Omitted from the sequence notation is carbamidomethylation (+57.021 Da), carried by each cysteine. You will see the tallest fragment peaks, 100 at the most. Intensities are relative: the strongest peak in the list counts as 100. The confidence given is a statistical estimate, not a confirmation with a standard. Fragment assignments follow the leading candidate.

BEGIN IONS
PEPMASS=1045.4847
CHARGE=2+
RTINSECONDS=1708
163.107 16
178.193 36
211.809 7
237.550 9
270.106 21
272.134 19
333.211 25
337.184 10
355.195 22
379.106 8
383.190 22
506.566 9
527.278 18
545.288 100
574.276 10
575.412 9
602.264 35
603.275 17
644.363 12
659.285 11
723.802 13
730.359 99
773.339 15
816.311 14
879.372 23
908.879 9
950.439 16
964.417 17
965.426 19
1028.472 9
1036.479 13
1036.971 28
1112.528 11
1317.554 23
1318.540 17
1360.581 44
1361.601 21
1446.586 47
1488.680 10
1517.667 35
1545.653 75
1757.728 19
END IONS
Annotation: none made
Match: no reliable match

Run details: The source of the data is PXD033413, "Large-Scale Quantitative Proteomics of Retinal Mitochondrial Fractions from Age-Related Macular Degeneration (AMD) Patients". Sample origin: Homo sapiens. Experimental condition: material: retinal pigment epithelium, organelle-enriched fraction; clinical group: no AMD (Minnesota Grading System stage 1). Peptides were produced with trypsin as the protease. Run on Orbitrap Fusion Lumos.